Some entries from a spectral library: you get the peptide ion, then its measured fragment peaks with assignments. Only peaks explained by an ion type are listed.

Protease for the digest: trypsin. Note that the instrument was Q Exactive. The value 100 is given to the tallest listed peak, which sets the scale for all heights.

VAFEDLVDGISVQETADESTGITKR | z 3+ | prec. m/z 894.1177
	191.118:8 = internal-AF-CO
	201.124:8 = internal-IS
	219.113:10 = internal-AF
	229.119:11 = internal-DL
	249.124:22 = internal-FE-CO
	258.109:7 = internal-QE
	277.119:29 = internal-FE
	318.181:20 = b(3)
	348.157:10 = internal-AFE
	358.161:8 = internal-EDL
	392.146:42 = internal-FED
	404.263:22 = y(3)
	447.227:12 = b(4)
	463.183:16 = internal-AFED
	505.234:10 = internal-FEDL
	562.253:18 = b(5)
	574.372:10 = y(5)
	709.853:8 = y(13)-NH3(2+)
	718.357:15 = y(13)(2+)
	762.452:17 = y(7)
	767.896:11 = y(14)(2+)
	774.408:8 = b(7)
	811.408:45 = y(15)(2+)
	891.493:31 = y(8)
	896.462:60 = y(17)(2+)
	944.971:12 = y(18)-H2O(2+)
	953.975:100 = y(18)(2+)
	994.504:7 = y(19)-H2O(2+)
	1003.509:72 = y(19)(2+)
	1006.519:31 = y(9)
	1060.057:29 = y(20)(2+)
	1077.557:37 = y(10)
	1117.570:40 = y(21)(2+)
	1173.089:8 = y(22)-H2O(2+)
	1178.606:40 = y(11)
	1182.087:24 = y(22)(2+)
	1291.138:8 = y(24)(2+)
	1307.649:42 = y(12)
	1418.689:16 = y(13)-NH3
	1435.711:57 = y(13)
	1534.779:15 = y(14)
	1621.815:43 = y(15)
Probability: 99%

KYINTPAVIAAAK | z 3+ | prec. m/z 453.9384
	129.103:69 = y(1)-H2O
	130.087:22 = y(1)-NH3
	136.076:26 = immonium Y
	147.114:52 = y(1)
	218.151:41 = y(2)
	256.167:19 = internal-IAA
	268.168:17 = internal-PAV
	289.189:48 = y(3)
	360.226:100 = y(4)
	370.739:54 = y(8)(2+)
	405.253:18 = b(3)
	473.310:89 = y(5)
	502.271:31 = b(4)-NH3
	519.296:22 = b(4)
	523.331:16 = internal-PAVIAA
	572.380:74 = y(6)
	602.334:30 = b(5)-H2O
	603.321:21 = b(5)-NH3
	620.344:58 = b(5)
	643.418:62 = y(7)
	740.474:42 = y(8)
	788.437:46 = b(7)
	887.499:17 = b(8)
Probability: 99%

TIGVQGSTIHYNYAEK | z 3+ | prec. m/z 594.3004
	129.103:17 = y(1)-H2O
	130.087:3 = y(1)-NH3
	136.076:2 = immonium Y
	147.113:7 = y(1)
	157.098:6 = internal-GV
	186.088:2 = internal-QG
	187.145:100 = a(2)
	215.140:15 = b(2)
	258.146:5 = y(2)-H2O
	272.161:9 = b(3)
	276.157:4 = y(2)
	285.157:3 = internal-GVQ
	342.179:2 = internal-GVQG
	347.194:4 = y(3)
	462.716:3 = y(7)(2+)
	510.258:2 = y(4)
	613.299:2 = y(10)(2+)
	624.302:5 = y(5)
	632.799:2 = y(11)-H2O(2+)
	641.809:8 = y(11)(2+)
	696.834:7 = y(12)-H2O(2+)
	697.329:20 = y(12)-NH3(2+)
	705.839:6 = y(12)(2+)
	755.373:3 = y(13)(2+)
	774.881:2 = y(14)-H2O(2+)
	775.377:3 = y(14)-NH3(2+)
	783.885:19 = y(14)(2+)
	787.365:9 = y(6)
	924.424:14 = y(7)
	1037.509:3 = y(8)
	1138.555:4 = y(9)
	1225.590:3 = y(10)
	1264.595:2 = y(11)-H2O
	1282.612:10 = y(11)
	1393.650:2 = y(12)-NH3
	1410.670:1 = y(12)
Probability: 99%

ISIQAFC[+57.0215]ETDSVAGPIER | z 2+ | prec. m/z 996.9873
	175.121:10 = y(1)
	201.124:11 = b(2)
	513.305:13 = b(5)
	571.321:45 = y(5)
	642.357:65 = y(6)
	828.457:46 = y(8)
	1044.539:20 = y(10)
	1173.587:42 = y(11)
	1333.605:81 = y(12)
	1480.683:100 = y(13)
	1551.721:66 = y(14)
Probability: 99%

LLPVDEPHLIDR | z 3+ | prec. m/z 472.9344
	110.072:76 = immonium H
	175.120:77 = y(1)
	199.182:100 = a(2)
	227.177:33 = b(2)
	312.157:27 = internal-PVD
	375.717:65 = y(6)(2+)
	397.546:78 = y(10)(3+)
	403.230:24 = y(3)
	441.200:23 = internal-PVDE
	497.749:24 = y(8)(2+)
	516.315:34 = y(4)
	547.292:53 = y(9)(2+)
	595.816:48 = y(10)(2+)
	750.429:73 = y(6)
	994.503:50 = y(8)
Probability: 99%